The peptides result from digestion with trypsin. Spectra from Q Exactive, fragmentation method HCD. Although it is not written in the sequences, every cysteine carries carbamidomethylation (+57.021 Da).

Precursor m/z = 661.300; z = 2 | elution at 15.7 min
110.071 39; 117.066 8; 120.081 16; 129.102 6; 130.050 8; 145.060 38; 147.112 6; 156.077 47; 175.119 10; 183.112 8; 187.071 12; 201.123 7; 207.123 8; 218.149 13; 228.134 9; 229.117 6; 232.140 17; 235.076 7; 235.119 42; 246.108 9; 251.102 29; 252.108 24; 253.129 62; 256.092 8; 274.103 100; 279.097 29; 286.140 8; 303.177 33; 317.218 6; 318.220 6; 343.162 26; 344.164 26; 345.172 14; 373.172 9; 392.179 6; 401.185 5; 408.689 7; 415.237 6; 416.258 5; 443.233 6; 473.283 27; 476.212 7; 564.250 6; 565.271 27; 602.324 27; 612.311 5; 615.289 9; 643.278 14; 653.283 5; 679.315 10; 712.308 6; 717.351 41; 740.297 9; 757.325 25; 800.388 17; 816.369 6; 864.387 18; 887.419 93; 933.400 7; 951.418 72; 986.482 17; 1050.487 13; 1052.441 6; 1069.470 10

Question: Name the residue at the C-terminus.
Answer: Histidine, written H.

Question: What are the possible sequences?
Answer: DYLNHNPTNPH
Probability: 0.99
Competing matches: none

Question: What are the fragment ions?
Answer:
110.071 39 H immonium; 117.066 8 ?; 120.081 16 ?; 129.102 6 ?; 130.050 8 ?; 145.060 38 ?; 147.112 6 ?; 156.077 47 y(1); 175.119 10 ?; 183.112 8 ?; 187.071 12 ?; 201.123 7 ?; 207.123 8 ?; 218.149 13 ?; 228.134 9 ?; 229.117 6 ?; 232.140 17 ?; 235.076 7 ?; 235.119 42 y(2)-H2O; 246.108 9 ?; 251.102 29 a(2); 252.108 24 ?; 253.129 62 y(2); 256.092 8 ?; 274.103 100 ?; 279.097 29 b(2); 286.140 8 ?; 303.177 33 ?; 317.218 6 ?; 318.220 6 ?; 343.162 26 ?; 344.164 26 ?; 345.172 14 ?; 373.172 9 ?; 392.179 6 b(3); 401.185 5 ?; 408.689 7 y(7)^2; 415.237 6 ?; 416.258 5 ?; 443.233 6 ?; 473.283 27 ?; 476.212 7 ?; 564.250 6 ?; 565.271 27 y(5); 602.324 27 ?; 612.311 5 ?; 615.289 9 a(5); 643.278 14 b(5); 653.283 5 ?; 679.315 10 y(6); 712.308 6 ?; 717.351 41 ?; 740.297 9 b(6)-NH3; 757.325 25 b(6); 800.388 17 ?; 816.369 6 y(7); 864.387 18 ?; 887.419 93 ?; 933.400 7 ?; 951.418 72 ?; 986.482 17 ?; 1050.487 13 ?; 1052.441 6 b(9)-NH3; 1069.470 10 b(9)

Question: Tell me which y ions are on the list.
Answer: y1, y2, y5, y6 and y7.

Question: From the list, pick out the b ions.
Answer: b2, b3, b5, b6 and b9.